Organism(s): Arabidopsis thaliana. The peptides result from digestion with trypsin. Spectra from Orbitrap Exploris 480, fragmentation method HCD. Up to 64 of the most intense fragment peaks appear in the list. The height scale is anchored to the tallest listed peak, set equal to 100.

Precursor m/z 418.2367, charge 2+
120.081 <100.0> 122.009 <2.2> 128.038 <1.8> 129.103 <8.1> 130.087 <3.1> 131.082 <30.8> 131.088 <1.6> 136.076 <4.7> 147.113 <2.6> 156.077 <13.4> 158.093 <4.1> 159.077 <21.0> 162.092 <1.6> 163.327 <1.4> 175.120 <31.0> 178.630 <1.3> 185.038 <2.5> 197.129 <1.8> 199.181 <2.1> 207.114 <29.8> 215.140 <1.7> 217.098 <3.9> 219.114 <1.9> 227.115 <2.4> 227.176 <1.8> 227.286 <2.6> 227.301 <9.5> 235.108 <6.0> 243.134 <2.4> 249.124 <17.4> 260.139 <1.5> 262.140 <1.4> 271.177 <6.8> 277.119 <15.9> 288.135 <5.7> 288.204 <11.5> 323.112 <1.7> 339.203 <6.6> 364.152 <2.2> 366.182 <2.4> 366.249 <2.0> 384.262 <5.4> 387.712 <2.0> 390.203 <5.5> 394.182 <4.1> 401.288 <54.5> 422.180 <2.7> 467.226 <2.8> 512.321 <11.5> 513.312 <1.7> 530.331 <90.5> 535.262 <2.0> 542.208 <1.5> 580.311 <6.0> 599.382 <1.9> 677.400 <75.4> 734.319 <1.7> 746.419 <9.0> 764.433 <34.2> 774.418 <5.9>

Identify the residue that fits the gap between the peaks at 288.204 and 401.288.
Difference 113.084, in line with leucine or isoleucine (L/I) (residue mass 113.084).

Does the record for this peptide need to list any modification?
No modifications to list.

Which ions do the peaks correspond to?
175.120 [y1] | 288.204 [y2] | 401.288 [y3] | 530.331 [y4] | 677.400 [y5] | 339.203 [y5 2+] | 764.433 [y6] | 159.077 [b2] | 158.093 [y1-NH3] | 271.177 [y2-NH3] | 384.262 [y3-NH3] | 512.321 [y4-H2O] | 746.419 [y6-H2O] | 288.135 [b3-H2O] | 131.082 [a2] | 199.181 [int(LL-CO)] | 207.114 [int(SF-CO)] | 215.140 [int(EL-CO)] | 217.098 [int(SF-H2O)] | 227.176 [int(LL)] | 235.108 [int(SF)] | 243.134 [int(EL)] | 249.124 [int(FE-CO)] | 277.119 [int(FE)] | 364.152 [int(SFE)] | 390.203 [int(FEL)] | 120.081 [F immonium]

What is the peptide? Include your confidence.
{"ASFELLR": 0.99}